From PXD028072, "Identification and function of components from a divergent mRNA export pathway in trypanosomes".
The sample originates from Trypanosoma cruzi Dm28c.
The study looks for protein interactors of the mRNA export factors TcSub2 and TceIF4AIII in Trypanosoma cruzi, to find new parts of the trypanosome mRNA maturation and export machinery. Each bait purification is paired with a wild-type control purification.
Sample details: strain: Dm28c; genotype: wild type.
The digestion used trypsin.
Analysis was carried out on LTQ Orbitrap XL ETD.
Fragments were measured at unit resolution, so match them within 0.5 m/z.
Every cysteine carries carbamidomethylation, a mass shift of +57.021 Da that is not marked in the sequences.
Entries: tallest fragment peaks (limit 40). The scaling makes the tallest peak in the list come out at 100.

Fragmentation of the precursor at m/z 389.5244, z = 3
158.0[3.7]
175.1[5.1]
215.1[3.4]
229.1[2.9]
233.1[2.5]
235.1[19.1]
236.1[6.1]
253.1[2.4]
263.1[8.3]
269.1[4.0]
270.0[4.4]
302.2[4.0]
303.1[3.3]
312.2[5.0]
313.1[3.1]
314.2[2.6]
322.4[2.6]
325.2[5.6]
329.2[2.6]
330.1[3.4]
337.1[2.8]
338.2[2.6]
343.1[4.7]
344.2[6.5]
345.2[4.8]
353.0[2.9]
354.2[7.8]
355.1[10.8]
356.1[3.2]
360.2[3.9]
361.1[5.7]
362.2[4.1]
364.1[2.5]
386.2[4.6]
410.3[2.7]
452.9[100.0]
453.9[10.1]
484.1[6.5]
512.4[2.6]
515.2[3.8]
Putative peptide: DFFGGKEPNR 98%
Modified residues: none | Formula: C52H75N15O16 | Theoretical neutral mass: 1165.5516 Da | Mass error: -0.2 ppm | Backbone bonds with an ion: 5 of 9 | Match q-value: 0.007 | Protein match: Glucose-regulated protein 78 (TCDM_08367, V5BCB8) | Location: 374-383 | Taxon: Trypanosoma cruzi | Neutral mass: 1165.551 Da
Interpreted peaks:
y1 175.1
a2 235.1
b2 263.1
y3 386.2
b3 410.3
y8++ 452.9
y4 515.2